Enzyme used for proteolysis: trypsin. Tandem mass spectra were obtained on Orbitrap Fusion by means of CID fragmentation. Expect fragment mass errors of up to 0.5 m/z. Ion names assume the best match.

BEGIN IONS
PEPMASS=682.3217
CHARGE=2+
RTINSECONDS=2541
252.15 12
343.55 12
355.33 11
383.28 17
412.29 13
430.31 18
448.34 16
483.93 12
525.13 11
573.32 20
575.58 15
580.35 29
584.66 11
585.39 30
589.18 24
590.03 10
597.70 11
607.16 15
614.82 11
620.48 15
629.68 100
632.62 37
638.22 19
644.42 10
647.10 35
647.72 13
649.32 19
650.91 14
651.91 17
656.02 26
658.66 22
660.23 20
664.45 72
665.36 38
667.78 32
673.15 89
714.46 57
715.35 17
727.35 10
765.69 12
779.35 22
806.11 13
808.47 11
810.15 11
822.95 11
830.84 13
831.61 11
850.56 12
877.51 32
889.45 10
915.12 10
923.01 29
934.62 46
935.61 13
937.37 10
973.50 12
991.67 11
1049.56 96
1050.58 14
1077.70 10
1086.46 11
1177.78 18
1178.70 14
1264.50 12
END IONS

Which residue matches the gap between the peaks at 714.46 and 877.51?
Between the peaks lies a gap of 163.05, matching tyrosine (Y), for which the residue mass is 163.06.

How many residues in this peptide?
13 residues.

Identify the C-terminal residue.
R, that is, arginine.

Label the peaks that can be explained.
355.33 [y3], 585.39 [y5], 714.46 [y6], 877.51 [y7], 934.62 [y8], 1049.56 [y9], 430.31 [b5], 779.35 [b8], 412.29 [b5-H2O], 673.15 [precursor-H2O++], 715.35 [y6 M+1], 935.61 [y8 M+1], 1050.58 [y9 M+1]

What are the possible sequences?
* VSGADGYETEGIR(+10.01) (almost certain, 99%)

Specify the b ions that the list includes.
b5 and b8.

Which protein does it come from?
DNA replication licensing factor MCM6 (Mcm6, P97311), residues 270 to 282.

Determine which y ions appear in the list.
y3, y5, y6, y7, y8 and y9.